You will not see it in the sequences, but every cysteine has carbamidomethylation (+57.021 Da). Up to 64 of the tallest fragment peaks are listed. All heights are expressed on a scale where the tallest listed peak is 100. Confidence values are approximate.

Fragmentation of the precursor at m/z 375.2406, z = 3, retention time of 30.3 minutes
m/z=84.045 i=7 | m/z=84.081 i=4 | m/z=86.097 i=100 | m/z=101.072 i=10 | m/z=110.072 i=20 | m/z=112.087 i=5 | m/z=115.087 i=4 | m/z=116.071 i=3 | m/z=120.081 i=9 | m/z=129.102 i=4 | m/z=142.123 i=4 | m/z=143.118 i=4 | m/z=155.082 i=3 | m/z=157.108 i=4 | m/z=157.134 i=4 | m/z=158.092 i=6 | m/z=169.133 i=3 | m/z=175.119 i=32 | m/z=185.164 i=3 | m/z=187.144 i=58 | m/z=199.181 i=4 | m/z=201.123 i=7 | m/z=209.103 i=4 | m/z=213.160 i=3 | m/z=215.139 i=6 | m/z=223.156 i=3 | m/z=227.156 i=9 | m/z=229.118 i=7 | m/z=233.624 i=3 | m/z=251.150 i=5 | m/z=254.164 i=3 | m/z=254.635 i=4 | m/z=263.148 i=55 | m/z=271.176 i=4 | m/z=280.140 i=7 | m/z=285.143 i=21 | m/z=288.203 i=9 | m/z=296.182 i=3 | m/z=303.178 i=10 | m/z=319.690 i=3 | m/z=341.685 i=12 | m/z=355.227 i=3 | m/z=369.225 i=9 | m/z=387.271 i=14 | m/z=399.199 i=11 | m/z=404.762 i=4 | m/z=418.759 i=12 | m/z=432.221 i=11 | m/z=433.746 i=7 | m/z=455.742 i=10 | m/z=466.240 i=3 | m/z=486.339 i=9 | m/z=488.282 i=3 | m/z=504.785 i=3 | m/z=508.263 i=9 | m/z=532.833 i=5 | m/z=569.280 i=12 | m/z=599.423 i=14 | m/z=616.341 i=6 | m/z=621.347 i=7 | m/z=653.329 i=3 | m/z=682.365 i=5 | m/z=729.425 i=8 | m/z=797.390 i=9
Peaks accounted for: 86.097 = imm(L/I), 112.087 = imm(R-17), 157.108 = b2^2, 158.092 = y1-17, 175.119 = y1, 185.164 = LV-28 internal, 201.123 = DL-28 internal, 213.160 = LV internal, 229.118 = DL internal, 254.635 = b4-17^2, 263.148 = b4^2, 271.176 = y2-17, 288.203 = y2, 296.182 = b2-17, 319.690 = b5^2, 369.225 = b6^2, 387.271 = y3, 418.759 = b7^2, 486.339 = y4, 508.263 = b4-17, 599.423 = y5, 621.347 = b5-17
Candidate sequences:
#1 RRPDLVVLR | 0.99
Modifications: none
Elemental formula: C49H90N18O12
Calculated monoisotopic mass: 1122.6986 Da
Precursor error: +1.3 ppm
Explained intensity: 50%
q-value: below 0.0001
Source protein: Adventurous-gliding motility protein Z (aglZ, Q1D823)
Residues: 45-53
Stretches of unproven order: P3-D4
Another precursor seems to contribute: TIIDLHEQR (3+), giving 215.139 = b2, 303.178 = y2, 432.221 = y3, 569.280 = y4, 682.365 = y5, 797.390 = y6

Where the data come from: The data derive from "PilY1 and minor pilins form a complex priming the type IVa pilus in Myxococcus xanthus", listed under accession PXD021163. Sampled organism(s): Myxococcus xanthus DK 1622. Conditions of this sample: strain: DK1622 derivative. The protease used was trypsin. Analysis was carried out on Q Exactive.